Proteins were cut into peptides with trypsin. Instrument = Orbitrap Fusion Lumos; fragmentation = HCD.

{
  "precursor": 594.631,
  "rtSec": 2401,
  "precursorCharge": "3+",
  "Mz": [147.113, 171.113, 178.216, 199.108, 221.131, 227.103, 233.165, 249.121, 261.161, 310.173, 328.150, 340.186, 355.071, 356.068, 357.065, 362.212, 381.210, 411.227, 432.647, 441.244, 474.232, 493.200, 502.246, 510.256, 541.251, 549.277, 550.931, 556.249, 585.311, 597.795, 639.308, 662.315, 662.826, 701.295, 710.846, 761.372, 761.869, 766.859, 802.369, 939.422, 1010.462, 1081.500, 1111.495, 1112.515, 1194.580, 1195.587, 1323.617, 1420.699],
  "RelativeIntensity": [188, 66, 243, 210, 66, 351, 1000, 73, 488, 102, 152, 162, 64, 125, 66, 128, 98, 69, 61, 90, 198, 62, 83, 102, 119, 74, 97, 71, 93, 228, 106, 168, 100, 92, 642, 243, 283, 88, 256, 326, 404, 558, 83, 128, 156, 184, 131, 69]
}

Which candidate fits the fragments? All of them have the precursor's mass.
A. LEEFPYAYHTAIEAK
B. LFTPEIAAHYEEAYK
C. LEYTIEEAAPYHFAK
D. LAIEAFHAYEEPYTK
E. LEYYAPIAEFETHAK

Option B: LFTPEIAAHYEEAYK.

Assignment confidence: 99%
Fragment matches: y1 (147.113), int(TP-CO) (171.113), int(TP) (199.108), int(PE) (227.103), a2 (233.165), b2 (261.161), y2 (310.173), int(TPE) (328.150), int(PEI) (340.186), b3 (362.212), y3 (381.210), int(PEIA) (411.227), b4-H2O (441.244), y12+++ (474.232), y4 (510.256), y9++ (541.251), y10++ (597.795), y5 (639.308), y11++ (662.315), y12++ (710.846), y13++ (761.372), y13++ 13C (761.869), y6 (802.369), y7 (939.422), y8 (1010.462), y9 (1081.500), y10 (1194.580), y10 13C (1195.587), y11 (1323.617), y12 (1420.699)